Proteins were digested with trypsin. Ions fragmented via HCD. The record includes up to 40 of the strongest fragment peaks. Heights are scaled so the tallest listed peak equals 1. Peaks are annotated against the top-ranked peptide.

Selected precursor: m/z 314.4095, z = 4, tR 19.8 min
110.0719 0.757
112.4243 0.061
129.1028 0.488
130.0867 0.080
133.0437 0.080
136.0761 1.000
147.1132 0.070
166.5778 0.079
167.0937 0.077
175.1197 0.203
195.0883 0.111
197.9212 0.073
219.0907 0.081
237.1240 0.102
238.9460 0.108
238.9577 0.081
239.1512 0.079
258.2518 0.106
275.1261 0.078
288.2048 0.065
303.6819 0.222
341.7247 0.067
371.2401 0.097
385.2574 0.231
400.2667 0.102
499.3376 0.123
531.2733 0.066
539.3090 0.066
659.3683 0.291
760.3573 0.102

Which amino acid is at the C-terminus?
Lysine, K.

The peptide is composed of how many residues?
Peptide length = 10 residues.

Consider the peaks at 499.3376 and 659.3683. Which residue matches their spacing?
Observed difference: 160.0307. Matching residue: cysteine (C) with carbamidomethylation. Residue mass: 160.0306.

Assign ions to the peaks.
147.1132 is y1; 400.2667 is y3; 499.3376 is y4; 659.3683 is y5; 195.0883 is b2; 166.5778 is b3(2+); 129.1028 is y1-H2O; 130.0867 is y1-NH3; 167.0937 is a2; 275.1261 is HH internal; 110.0719 is imm H; 133.0437 is imm C(cam); 136.0761 is imm Y

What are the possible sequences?
GHHTYC[Carbamidomethyl]VRPK - secure

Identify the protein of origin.
Bromodomain adjacent to zinc finger domain protein 1A (BAZ1A, Q9NRL2, Homo sapiens), residues 1172 to 1181.

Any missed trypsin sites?
None.

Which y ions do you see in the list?
y1, y3, y4 and y5.

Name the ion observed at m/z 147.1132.
m/z 147.1132, ion y1, the last residue (K), charge 1+.